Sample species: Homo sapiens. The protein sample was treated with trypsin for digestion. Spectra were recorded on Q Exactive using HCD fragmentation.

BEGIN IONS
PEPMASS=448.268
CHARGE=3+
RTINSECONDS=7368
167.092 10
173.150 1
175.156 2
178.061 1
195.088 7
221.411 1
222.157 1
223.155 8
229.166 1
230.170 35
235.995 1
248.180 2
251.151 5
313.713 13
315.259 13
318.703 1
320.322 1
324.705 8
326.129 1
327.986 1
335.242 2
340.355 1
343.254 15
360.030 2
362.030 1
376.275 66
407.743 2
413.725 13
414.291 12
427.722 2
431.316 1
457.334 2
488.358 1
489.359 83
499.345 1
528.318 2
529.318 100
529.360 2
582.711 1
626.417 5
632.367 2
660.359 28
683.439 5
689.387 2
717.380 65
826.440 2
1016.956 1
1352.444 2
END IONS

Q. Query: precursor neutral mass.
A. Multiplying (m/z − 1.00728) by 3 gives a neutral mass of 1341.782 Da.

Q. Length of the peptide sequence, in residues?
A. Number of residues: 8.

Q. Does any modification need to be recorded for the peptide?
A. Yes, the peptide carries a TMT 6/10/11-plex tag on the N-terminus and a TMT 6/10/11-plex tag on K8.

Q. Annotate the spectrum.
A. 376.275 (y1 +K[+229.1629]); 489.359 (y2 +L); 626.417 (y3 +H); 313.713 (y3++); 683.439 (y4 +G); 407.743 (y5++ +M); 343.254 (b1 +[+229.1629]-I); 414.291 (b2 +A); 529.318 (b3 +D); 660.359 (b4 +M); 717.380 (b5 +G); 427.722 (b6++ +H); 315.259 (a1); 632.367 (a4); 689.387 (a5); 167.092 (internal GH-CO); 195.088 (internal GH); 223.155 (internal HL-CO); 251.151 (internal HL); 326.129 (internal MGH); 230.170 (cleaved tag)

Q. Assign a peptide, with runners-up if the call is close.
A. [+229.1629]-IADMGHLK[+229.1629], firm

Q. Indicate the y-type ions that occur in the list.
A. y1, y2, y3, y4 and y5.

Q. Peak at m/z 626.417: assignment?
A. m/z 626.417 = y3; the last 3 residues (HLK), charge 1+.

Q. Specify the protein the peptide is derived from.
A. Proliferating cell nuclear antigen (PCNA, P12004), residues 241 to 248.